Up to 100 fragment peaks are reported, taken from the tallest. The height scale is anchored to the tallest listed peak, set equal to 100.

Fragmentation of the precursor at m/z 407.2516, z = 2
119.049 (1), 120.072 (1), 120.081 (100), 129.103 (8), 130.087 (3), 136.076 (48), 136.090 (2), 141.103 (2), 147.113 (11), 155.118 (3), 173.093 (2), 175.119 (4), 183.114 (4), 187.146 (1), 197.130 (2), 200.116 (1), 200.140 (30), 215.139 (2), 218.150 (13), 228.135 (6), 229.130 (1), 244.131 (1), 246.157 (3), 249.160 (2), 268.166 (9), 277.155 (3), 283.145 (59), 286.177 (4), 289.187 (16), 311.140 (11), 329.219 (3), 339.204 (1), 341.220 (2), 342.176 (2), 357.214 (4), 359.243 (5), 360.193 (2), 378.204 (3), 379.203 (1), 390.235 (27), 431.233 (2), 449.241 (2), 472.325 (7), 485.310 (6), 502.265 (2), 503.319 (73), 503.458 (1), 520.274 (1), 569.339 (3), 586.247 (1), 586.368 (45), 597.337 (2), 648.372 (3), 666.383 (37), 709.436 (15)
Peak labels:
ion	m/z
y1	175.119
y2	246.157
y3	359.243
y4	472.325
y5	586.368
b2	228.135
b3	342.176
y2-NH3	229.130
y5-NH3	569.339
a2	200.140
Interpretation: NINLIAR
Probability correct: 0.95
Chemical formula: C35H64N12O10
Calculated mass: 812.4868 Da
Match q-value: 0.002
Apparently also in the isolation window: FYLTAAK, charge 2, m/z 407.23; its peaks: y1 147.113, y2 218.150, y3 289.187, b2 311.140, y4 390.235, y5 503.319, y6 666.383

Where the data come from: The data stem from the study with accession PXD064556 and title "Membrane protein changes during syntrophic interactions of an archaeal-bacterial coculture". The study covers Nitratidesulfovibrio vulgaris str. Hildenborough and Methanococcus maripaludis S2. Sample details: treatment: monoculture; material: whole cells; medium: CCMA medium, anaerobic, 37 °C; time: stationary phase. enzyme=trypsin. Measured on Orbitrap Exploris 480 (HCD).